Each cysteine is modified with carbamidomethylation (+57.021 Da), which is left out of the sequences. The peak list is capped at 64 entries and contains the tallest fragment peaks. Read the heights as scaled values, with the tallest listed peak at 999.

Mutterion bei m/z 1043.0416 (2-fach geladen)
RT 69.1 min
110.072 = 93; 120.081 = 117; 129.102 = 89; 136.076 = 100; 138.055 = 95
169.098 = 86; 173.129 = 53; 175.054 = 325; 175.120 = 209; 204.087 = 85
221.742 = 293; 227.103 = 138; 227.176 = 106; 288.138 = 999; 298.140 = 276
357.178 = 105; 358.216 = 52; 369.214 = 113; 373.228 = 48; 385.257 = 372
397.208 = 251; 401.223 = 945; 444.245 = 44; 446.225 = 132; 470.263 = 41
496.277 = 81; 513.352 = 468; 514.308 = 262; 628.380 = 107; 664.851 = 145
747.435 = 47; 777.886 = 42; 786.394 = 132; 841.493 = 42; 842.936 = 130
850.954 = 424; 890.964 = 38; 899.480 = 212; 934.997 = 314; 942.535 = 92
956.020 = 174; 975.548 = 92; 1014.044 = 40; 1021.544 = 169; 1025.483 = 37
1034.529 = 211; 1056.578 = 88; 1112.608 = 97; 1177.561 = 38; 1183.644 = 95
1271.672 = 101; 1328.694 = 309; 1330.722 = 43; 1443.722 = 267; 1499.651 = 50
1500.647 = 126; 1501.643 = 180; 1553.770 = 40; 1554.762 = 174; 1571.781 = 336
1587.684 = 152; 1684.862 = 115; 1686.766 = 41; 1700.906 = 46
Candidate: [+43.0058]-MILIQDGSQNTNVDKPLR, confident, 99%
Molecular formula: C87H149N27O30S; Calculated mass: 2084.0684 Da; Share of listed intensity explained: 62%; From protein: Far upstream element-binding protein 2 (KHSRP, Q92945); Taxon: Homo sapiens; Observed mass: 2084.069 Da; Residues whose order the peaks leave open: S8-Q9, N12-V13, P16-L17
Labelled peaks:
y1: 175.120
y3: 385.257
y4: 513.352
y5: 628.380
y7: 841.493
y8: 942.535
y9: 1056.578
y11: 1271.672
y12: 1328.694
y12++: 664.851
y13: 1443.722
y14: 1571.781
y14++: 786.394
y15: 1684.862
y15++: 842.936
y16++: 899.480
y17++: 956.020
b1: 175.054
b2: 288.138
b3: 401.223
b4: 514.308
y14-H2O: 1553.770
y14-NH3: 1554.762
y14-NH3++: 777.886
y16-NH3++: 890.964
a3: 373.228
precursor-NH3++: 1034.529
int(IL): 227.176
int(IQD): 357.178
int(LIQD): 470.263

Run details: Species: Homo sapiens. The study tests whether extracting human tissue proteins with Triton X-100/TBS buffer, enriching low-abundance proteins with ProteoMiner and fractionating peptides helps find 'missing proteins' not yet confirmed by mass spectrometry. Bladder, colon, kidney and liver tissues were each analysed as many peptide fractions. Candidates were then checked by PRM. Sample details: material: kidney tissue; method: LC-MS/MS, Q Exactive HF. Enzyme used for proteolysis: trypsin. MS2 fragmentation method: HCD.